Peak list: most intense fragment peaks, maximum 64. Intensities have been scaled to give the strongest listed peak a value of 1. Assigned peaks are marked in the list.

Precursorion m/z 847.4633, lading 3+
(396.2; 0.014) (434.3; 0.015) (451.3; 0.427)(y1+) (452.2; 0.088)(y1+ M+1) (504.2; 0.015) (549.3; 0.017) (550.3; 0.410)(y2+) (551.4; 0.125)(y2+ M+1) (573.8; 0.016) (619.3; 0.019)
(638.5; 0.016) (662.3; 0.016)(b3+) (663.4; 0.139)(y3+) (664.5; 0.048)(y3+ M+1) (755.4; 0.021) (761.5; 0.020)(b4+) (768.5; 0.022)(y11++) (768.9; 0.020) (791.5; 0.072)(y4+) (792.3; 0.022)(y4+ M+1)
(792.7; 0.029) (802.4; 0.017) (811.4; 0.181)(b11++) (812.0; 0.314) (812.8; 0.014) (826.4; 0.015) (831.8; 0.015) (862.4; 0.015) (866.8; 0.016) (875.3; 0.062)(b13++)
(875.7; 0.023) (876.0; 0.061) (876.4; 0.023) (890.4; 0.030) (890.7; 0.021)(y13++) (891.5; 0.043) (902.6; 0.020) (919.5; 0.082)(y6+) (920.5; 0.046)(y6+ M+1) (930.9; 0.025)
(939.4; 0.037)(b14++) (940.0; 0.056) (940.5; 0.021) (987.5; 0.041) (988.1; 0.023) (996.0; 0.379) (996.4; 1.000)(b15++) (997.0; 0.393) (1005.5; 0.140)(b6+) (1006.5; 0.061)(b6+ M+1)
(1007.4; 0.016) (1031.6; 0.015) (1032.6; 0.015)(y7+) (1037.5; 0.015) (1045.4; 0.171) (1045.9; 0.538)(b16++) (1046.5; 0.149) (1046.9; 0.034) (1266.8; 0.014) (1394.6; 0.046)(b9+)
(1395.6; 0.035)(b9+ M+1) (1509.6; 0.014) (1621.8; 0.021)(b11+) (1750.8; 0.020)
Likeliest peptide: [+304.2071]-EVEVEDPYENLGAQLVK[+304.2071] (0.99)
Modifications: a TMTpro tag on the N-terminus and a TMTpro tag on K17; Molecular formula: C101[13C]14H184N22[15N]4O37; Calculated mass: 2539.3667 Da; Protein match: Chaperonin GroEL (groEL, A0A291QDT9); Position in protein: 58-74; Measured neutral mass: 2539.368 Da; Order not shown by the fragments: E1-E3, E5-D6, P7-E9, G12-A13

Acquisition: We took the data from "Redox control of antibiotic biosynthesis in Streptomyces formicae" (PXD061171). Biological source: Streptomyces formicae. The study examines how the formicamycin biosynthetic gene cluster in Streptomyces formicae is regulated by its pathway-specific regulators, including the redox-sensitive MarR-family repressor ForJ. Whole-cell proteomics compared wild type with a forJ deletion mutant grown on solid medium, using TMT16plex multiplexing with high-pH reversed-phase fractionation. Sample conditions: material: whole-cell biomass; medium: SFM agar; time: 5 days growth. The digest was prepared with trypsin. Fragment spectra were generated by CID and measured on Orbitrap Eclipse. Fragment m/z values are accurate only to about 0.5.